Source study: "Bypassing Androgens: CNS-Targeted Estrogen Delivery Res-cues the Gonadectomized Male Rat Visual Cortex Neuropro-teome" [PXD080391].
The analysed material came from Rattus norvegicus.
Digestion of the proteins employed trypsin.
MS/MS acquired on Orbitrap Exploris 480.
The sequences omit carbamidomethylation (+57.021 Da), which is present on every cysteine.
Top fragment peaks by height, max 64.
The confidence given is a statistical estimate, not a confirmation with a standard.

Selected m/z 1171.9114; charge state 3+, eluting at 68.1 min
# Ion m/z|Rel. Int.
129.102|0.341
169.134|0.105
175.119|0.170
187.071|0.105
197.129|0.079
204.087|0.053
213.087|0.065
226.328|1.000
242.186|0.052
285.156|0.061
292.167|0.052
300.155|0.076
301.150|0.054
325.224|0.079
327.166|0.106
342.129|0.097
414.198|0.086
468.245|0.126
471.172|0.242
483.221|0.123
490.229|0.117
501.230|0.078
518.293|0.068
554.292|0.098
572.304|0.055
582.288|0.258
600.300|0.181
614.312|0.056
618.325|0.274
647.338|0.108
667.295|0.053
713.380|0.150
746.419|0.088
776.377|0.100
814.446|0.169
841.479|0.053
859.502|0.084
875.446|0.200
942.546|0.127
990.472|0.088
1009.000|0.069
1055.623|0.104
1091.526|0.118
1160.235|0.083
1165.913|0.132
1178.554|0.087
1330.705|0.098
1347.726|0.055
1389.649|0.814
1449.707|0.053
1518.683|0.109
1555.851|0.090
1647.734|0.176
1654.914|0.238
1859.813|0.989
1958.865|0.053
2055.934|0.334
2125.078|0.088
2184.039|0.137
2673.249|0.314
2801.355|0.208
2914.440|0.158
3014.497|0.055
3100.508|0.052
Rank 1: EGLNSVIKPTQYKPVPDEEPNSTDVEETLER (secure, 99%)
PTMs: none | Formula: C151H241N39O57 | Calculated monoisotopic mass: 3512.7159 Da | Error: -1.0 ppm | Bonds covered: 22 of 30 | Protein: Tropomodulin 1 (Tmod1, A6IJA9) | Protein's organism: Rattus norvegicus | Precursor neutral mass: 3512.712 Da
Peak annotations:
m/z 169.134: PV-CO internal
m/z 175.119: y(1)
m/z 187.071: b(2)
m/z 197.129: PV internal
m/z 213.087: PD internal
m/z 242.186: IK internal
m/z 285.156: GLN internal
m/z 292.167: YK internal
m/z 300.155: b(3)
m/z 301.150: NSV internal
m/z 325.224: KPV internal
m/z 327.166: PTQ internal
m/z 342.129: PDE internal
m/z 414.198: b(4)
m/z 471.172: PDEE internal
m/z 483.221: b(5)-H2O
m/z 490.229: PTQY internal
m/z 501.230: b(5)
m/z 518.293: y(4)
m/z 572.304: a(6)
m/z 582.288: b(6)-H2O
m/z 600.300: b(6)
m/z 618.325: PTQYK internal
m/z 647.338: y(5)
m/z 667.295: PVPDEE internal
m/z 713.380: b(7)
m/z 776.377: y(6)
m/z 841.479: b(8)
m/z 875.446: y(7)
m/z 990.472: y(8)
m/z 1091.526: y(9)
m/z 1165.913: parent-H2O³⁺
m/z 1178.554: y(10)
m/z 1330.705: b(12)
m/z 1389.649: y(12)
m/z 1518.683: y(13)
m/z 1555.851: b(14)
m/z 1647.734: y(14)
m/z 1654.914: b(15)
m/z 1859.813: y(16)
m/z 1958.865: y(17)
m/z 2055.934: y(18)
m/z 2125.078: b(19)
m/z 2184.039: y(19)
m/z 2673.249: y(23)
m/z 2801.355: y(24)
m/z 2914.440: y(25)
m/z 3100.508: y(27)